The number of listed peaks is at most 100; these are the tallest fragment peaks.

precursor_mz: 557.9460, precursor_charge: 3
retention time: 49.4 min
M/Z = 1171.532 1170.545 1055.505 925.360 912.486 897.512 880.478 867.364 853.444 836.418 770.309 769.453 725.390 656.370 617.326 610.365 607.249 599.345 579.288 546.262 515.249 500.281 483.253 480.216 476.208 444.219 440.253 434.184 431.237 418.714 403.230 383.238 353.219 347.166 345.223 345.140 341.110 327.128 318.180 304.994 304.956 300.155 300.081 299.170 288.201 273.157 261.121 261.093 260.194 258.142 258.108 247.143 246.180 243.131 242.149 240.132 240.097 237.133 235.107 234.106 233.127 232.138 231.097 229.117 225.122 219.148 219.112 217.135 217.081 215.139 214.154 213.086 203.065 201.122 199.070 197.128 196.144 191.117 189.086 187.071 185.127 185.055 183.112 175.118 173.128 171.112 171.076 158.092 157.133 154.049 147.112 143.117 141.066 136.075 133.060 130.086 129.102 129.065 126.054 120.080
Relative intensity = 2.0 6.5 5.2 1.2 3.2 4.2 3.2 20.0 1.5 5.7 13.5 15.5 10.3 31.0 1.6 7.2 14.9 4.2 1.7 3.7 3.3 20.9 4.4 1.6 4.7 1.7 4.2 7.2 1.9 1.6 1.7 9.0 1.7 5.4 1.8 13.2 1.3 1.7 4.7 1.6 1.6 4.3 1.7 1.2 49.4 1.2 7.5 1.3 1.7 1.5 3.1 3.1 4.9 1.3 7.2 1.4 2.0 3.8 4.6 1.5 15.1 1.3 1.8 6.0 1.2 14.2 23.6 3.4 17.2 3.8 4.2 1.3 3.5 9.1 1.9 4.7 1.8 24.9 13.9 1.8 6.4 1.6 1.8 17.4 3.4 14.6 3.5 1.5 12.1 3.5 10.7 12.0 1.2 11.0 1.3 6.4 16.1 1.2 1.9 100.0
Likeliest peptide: FAVALDSDQN(deam)NIHVK (prob. 0.95)
Share of listed intensity explained: 33%
Bond coverage: 9 of 14
Protein match: Transcription elongation factor SPT5 (Supt5h, O55201)
Residues: 581-595
Organism: Mus musculus
Assigned peaks: 147.112: y1 | 246.180: y2 | 383.238: y3 | 610.365: y5 | 725.390: y6 | 853.444: y7 | 1055.505: y9 | 219.112: b2 | 318.180: b3 | 617.326: b6 | 129.102: y1-H2O | 130.086: y1-NH3 | 836.418: y7-NH3 | 418.714: y7-NH3 2+ | 191.117: a2 | 242.149: internal AVA | 300.155: internal ALD | 480.216: internal N(deam)NIH | 120.080: imm. F

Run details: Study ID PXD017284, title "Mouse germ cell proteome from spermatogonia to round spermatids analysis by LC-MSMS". The sample comes from Mus musculus. Protease: trypsin. The instrument in this experiment was Q Exactive HF; ions were fragmented by HCD.